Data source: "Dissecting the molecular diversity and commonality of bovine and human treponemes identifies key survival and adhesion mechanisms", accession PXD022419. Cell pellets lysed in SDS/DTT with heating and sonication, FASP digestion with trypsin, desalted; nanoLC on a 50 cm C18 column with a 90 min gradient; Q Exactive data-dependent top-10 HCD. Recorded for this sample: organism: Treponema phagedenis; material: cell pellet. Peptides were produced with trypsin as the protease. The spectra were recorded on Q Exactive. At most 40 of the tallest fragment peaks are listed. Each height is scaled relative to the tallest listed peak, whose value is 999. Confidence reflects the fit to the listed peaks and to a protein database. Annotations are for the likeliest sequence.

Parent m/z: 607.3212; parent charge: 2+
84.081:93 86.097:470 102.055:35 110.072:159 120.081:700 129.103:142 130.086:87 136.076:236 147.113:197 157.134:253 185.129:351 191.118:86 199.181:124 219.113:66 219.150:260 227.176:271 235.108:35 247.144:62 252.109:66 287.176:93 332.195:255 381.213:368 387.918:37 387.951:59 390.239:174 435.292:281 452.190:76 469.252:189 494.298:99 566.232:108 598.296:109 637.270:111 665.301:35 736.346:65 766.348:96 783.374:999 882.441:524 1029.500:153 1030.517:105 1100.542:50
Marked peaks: {"immonium K-NH3": 84.081, "immonium L/I": 86.097, "immonium E": 102.055, "immonium H": 110.072, "immonium F": 120.081, "y1-H2O": 129.103, "y1-NH3": 130.086, "y1": 147.113, "a2": 157.134, "b2": 185.129, "internal-AF-CO": 191.118, "internal-AF": 219.113, "internal-FV-CO": 219.150, "internal-FV": 247.144, "internal-HN": 252.109, "b3": 332.195, "internal-GQEH": 452.190, "y4": 469.252, "y5": 598.296, "y7-NH3": 766.348, "y7": 783.374, "b8": 882.441, "y9": 1029.500, "y10": 1100.542}
Possible peptides:
1. IAFVGQEHNAK | 99%
Modifications: none; Elemental formula: C54H84N16O16; Theoretical neutral mass: 1212.6251 Da; Explained intensity: 71%; Measured neutral mass: 1212.628 Da